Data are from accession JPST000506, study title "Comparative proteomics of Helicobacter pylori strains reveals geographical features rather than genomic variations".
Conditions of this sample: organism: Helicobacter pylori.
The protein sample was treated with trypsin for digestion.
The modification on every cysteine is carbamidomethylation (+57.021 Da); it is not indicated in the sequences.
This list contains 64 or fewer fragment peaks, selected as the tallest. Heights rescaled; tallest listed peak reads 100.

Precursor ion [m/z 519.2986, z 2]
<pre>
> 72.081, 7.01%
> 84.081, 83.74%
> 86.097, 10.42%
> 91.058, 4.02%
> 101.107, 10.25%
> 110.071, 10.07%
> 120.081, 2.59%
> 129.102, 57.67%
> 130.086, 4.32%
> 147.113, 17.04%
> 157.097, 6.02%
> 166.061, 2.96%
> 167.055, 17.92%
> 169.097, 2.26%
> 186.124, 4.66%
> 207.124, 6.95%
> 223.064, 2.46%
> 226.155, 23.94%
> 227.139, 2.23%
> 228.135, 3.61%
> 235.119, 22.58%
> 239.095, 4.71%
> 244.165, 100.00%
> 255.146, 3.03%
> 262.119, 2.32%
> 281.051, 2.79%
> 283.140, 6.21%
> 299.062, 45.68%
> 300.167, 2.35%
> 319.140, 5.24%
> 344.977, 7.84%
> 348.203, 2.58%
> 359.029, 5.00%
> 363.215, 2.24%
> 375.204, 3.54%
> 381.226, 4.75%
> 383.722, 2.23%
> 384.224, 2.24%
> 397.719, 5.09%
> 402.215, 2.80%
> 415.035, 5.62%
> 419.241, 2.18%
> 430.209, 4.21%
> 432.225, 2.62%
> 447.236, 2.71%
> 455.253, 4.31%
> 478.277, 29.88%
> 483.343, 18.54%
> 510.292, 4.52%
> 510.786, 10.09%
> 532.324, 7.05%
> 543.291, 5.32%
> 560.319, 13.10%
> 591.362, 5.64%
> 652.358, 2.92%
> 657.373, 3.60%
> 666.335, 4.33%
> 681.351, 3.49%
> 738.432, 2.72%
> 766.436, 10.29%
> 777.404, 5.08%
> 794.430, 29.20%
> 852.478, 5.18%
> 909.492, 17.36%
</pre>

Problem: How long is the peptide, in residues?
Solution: Peptide length = 9 residues.

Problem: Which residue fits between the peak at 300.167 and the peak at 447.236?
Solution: They sit 147.069 apart, and that matches phenylalanine (F) (residue mass 147.068).

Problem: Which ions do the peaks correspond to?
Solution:
  147.113 y1 +K
  244.165 y2 +P
  381.226 y3 +H
  478.277 y4 +P
  591.362 y5 +I
  738.432 y6 +F
  852.478 y7 +N
  909.492 y8 +G
  455.253 y8^2
  186.124 b2 +KG
  300.167 b3 +N
  447.236 b4 +F
  560.319 b5 +I
  657.373 b6 +P
  794.430 b7 +H
  397.719 b7^2
  129.102 y1-18
  130.086 y1-17
  226.155 y2-18
  227.139 y2-17
  363.215 y3-18
  169.097 b2-17
  283.140 b3-17
  430.209 b4-17
  543.291 b5-17
  777.404 b7-17
  101.107 a1
  419.241 a4
  532.324 a5
  766.436 a7
  510.292 p-18^2
  510.786 p-17^2
  207.124 PH-28 internal
  235.119 PH internal
  262.119 NF internal
  319.140 GNF internal
  348.203 IPH internal
  375.204 NFI internal
  432.225 GNFI internal
  84.081 K-17 immonium
  86.097 L/I immonium
  110.071 H immonium
  120.081 F immonium

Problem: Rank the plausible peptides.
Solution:
- KGNFIPHPK (prob. 0.99)

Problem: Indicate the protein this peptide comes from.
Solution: Fumarate reductase flavoprotein subunit (frdA, O06913, Helicobacter pylori), residues 627 to 635.

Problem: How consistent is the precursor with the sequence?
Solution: theoretical_mz=519.2982; error=+0.8 ppm.

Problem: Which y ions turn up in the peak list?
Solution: y1, y2, y3, y4, y5, y6, y7 and y8.